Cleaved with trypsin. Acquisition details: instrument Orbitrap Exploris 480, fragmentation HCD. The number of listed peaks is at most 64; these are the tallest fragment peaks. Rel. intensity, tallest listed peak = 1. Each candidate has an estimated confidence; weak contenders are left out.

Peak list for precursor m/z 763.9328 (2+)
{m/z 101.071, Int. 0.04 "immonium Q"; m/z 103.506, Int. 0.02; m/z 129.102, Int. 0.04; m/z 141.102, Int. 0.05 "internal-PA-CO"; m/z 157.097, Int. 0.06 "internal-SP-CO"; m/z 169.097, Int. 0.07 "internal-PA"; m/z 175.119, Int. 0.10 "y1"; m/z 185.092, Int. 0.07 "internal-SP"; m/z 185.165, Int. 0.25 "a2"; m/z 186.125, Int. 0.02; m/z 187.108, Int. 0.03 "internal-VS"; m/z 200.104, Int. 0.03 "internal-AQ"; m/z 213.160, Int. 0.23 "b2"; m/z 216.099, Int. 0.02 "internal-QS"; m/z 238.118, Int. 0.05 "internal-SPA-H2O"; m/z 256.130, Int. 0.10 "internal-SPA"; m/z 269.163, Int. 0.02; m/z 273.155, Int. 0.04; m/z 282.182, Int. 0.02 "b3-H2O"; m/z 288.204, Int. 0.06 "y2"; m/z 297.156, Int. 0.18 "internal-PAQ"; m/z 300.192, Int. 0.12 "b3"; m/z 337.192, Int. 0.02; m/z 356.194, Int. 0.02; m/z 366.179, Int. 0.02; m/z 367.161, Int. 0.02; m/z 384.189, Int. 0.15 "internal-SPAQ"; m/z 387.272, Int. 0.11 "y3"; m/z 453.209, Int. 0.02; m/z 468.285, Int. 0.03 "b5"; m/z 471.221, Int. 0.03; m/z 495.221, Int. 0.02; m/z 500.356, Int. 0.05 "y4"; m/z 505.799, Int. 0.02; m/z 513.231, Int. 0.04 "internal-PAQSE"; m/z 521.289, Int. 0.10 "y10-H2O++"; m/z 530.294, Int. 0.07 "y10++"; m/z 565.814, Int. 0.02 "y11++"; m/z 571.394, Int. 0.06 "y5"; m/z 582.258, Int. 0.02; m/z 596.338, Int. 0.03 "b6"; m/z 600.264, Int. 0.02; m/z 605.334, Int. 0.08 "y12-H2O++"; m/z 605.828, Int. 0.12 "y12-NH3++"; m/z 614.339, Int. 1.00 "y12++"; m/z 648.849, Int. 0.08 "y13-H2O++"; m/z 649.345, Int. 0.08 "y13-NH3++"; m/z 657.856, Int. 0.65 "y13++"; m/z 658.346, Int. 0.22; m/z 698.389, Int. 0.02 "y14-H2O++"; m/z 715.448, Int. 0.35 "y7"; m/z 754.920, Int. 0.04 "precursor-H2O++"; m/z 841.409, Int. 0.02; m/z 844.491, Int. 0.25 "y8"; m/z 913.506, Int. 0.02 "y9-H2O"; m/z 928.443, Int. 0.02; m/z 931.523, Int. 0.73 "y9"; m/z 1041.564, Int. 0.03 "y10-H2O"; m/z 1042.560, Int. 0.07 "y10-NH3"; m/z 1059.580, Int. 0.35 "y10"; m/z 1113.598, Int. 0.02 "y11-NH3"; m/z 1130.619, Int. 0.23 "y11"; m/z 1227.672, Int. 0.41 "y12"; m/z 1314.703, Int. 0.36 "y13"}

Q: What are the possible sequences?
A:
1. IVSPAQSEGSAIVIR	99%